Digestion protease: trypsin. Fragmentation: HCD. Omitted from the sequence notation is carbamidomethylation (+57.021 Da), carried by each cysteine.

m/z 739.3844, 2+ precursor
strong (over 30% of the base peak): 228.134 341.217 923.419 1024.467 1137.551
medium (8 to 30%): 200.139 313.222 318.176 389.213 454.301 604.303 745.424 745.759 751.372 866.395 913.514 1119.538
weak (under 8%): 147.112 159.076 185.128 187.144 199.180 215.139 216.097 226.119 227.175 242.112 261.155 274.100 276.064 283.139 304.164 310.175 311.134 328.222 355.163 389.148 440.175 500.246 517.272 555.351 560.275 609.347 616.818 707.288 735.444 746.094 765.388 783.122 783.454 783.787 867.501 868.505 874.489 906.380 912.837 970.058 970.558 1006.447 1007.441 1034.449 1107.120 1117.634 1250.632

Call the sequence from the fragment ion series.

Given a precursor m/z of 739.3844 and a charge of 2+, the neutral mass equals 1476.754 Da.

From the C-terminus, the y series, with water plus one proton (19.018) as its origin:
y1 147.112: +128.094 = K
y2 261.155: +114.043 = N
y3 318.176: +57.021 = G
y4 389.213: +71.037 = A
y5 517.272: +128.059 = Q
y6 604.303: +87.031 = S
y7 751.372: +147.069 = F
y8 866.395: +115.023 = D
y9 923.419: +57.024 = G
y10 1024.467: +101.048 = T
y11 1137.551: +113.084 = L/I
y12 1250.632: +113.081 = L/I
Going from the last y ion to the whole peptide (MH+): 227.13 = maybe A + R, or L/I + N, or Q + V; order not shown

The b-ion series, read from the N-terminus, with a start of 1.007 (one proton):
b2 228.134: +227.127 = maybe A + R, or L/I + N, or Q + V; order not shown
b3 341.217: +113.083 = L/I
b4 454.301: +113.084 = L/I
b5 555.351: +101.050 = T

The steps fix (227.127 Da)LLTGDFSQAGNK, where a mass stands for residues that they leave open. I and L are not distinguished.

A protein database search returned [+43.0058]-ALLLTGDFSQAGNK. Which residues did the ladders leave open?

[+43.0058]-AL accounts for the 227.127 gap (calc. 227.127).
Total: 1476.757 Da calculated, 1476.754 Da from the precursor.

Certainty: secure
Ions assigned: 147.11 = y1; 159.08 = internal TG; 187.14 = internal LT-CO; 199.18 = internal LL-CO; 200.14 = a2; 215.14 = internal LT; 216.10 = internal SQ; 227.18 = internal LL; 228.13 = b2; 261.16 = y2; 313.22 = a3; 318.18 = y3; 328.22 = internal LLT; 341.22 = b3; 389.21 = y4; 454.30 = b4; 500.25 = y5-NH3; 517.27 = y5; 555.35 = b5; 560.28 = y11-H2O++; 604.30 = y6; 616.82 = y12-H2O++; 751.37 = y7; 866.40 = y8; 923.42 = y9; 1006.45 = y10-H2O; 1007.44 = y10-NH3; 1024.47 = y10; 1119.54 = y11-H2O; 1137.55 = y11; 1250.63 = y12